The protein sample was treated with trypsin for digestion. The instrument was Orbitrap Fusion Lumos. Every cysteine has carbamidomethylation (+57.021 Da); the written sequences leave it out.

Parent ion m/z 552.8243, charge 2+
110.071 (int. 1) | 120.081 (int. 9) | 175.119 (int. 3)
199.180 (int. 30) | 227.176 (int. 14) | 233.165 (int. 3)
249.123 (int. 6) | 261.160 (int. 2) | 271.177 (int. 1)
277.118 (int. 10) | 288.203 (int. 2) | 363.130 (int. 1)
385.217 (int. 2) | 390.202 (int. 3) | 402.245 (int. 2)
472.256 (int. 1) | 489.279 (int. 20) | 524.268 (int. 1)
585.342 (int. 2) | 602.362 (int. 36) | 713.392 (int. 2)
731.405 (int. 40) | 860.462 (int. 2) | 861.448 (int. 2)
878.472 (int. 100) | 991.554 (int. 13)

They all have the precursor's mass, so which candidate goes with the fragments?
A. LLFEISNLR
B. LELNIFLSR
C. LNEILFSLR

Answer: A

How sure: 99%
Peak assignments: 175.119 (y(1)) | 288.203 (y(2)) | 402.245 (y(3)) | 489.279 (y(4)) | 602.362 (y(5)) | 731.405 (y(6)) | 878.472 (y(7)) | 991.554 (y(8)) | 227.176 (b(2)) | 271.177 (y(2)-NH3) | 385.217 (y(3)-NH3) | 472.256 (y(4)-NH3) | 713.392 (y(6)-H2O) | 860.462 (y(7)-H2O) | 861.448 (y(7)-NH3) | 199.180 (a(2)) | 233.165 (internal LF-CO) | 249.123 (internal FE-CO) | 261.160 (internal LF) | 277.118 (internal FE) | 390.202 (internal LFE) | 120.081 (imm. F)